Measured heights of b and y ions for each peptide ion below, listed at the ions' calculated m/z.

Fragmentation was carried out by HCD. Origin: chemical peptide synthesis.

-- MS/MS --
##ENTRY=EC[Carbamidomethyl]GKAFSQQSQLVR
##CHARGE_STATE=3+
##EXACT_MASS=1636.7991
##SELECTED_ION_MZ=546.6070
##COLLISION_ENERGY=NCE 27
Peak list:
175.119|150 (y1)
258.169|10 (y4 2+)
274.187|150 (y2)
290.081|70 (b2)
301.685|70 (y5 2+)
365.714|70 (y6 2+)
387.271|270 (y3)
429.743|20 (y7 2+)
454.700|50 (b8 2+)
473.259|40 (y8 2+)
515.330|340 (y4)
518.729|30 (b9 2+)
562.245|20 (b10 2+)
602.362|999 (y5)
646.359|20 (y11 2+)
674.870|440 (y12 2+)
693.302|30 (b6)
730.421|549 (y6)
754.886|100 (y13 2+)
780.334|40 (b7)
858.479|40 (y7)
908.393|50 (b8)
945.511|40 (y8)
1163.617|20 (y10)

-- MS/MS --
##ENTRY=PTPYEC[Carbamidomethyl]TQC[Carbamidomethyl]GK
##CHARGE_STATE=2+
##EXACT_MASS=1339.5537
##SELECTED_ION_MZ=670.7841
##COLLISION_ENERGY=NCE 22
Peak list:
199.108|150 (b2)
364.165|10 (y3)
571.734|999 (y9 2+)
588.266|10 (b5)
622.258|90 (y10 2+)
753.302|30 (y6)
849.345|10 (b7)
882.344|40 (y7)
1045.408|20 (y8)
1142.460|300 (y9)

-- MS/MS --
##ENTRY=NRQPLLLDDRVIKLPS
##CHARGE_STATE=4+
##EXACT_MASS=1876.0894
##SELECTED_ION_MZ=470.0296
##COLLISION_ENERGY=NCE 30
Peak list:
106.050|20 (y1)
200.109|50 (b3 2+)
203.103|699 (y2)
248.635|70 (b4 2+)
271.151|80 (b2)
305.177|30 (b5 2+)
316.187|70 (y3)
361.719|10 (b6 2+)
399.210|999 (b3)
444.282|20 (y4)
464.285|80 (y8 2+)
493.636|10 (y13 3+)
496.263|20 (b4)
521.798|90 (y9 2+)
578.340|220 (y10 2+)
609.347|180 (b5)
634.882|280 (y11 2+)
691.424|20 (y12 2+)
722.431|40 (b6)
1042.589|10 (y9)